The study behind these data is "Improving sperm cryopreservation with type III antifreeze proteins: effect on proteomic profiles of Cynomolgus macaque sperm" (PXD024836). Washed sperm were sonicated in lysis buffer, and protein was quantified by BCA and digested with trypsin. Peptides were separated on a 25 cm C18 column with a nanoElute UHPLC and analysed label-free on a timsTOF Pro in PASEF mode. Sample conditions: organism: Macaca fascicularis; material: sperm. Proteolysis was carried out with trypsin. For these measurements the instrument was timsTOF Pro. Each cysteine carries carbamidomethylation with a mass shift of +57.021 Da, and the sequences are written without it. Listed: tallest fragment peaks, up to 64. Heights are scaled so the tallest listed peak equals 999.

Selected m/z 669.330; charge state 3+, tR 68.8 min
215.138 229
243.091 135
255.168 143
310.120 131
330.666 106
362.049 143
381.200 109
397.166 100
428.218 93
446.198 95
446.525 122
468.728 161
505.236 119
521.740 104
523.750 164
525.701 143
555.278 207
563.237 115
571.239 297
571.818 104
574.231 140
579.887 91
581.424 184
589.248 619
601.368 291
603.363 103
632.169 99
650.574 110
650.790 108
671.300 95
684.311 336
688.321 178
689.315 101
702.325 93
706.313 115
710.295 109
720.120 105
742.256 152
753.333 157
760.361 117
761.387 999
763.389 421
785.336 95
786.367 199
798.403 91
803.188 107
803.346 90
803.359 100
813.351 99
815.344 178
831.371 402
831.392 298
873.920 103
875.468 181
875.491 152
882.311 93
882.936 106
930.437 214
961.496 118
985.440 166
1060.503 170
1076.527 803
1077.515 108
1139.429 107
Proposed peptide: LEPTENFVDSICNNILK (very likely, 90%)
Monoisotopic mass: 2004.9826 Da
Intensity explained: 32%
Cleavages seen: 6 of 16
Order taken from the database: L1-N6, S10-I11, N13-K17
Assignments: 215.138 [a2]; 381.200 [y6(2+)]; 601.368 [y5]; 684.311 [b6]; 688.321 [internal PTENFV]; 761.387 [y6]; 831.392 [b7]; 873.920 [y15-NH3(2+)]; 930.437 [b8]; 961.496 [y8]; 1076.527 [y9]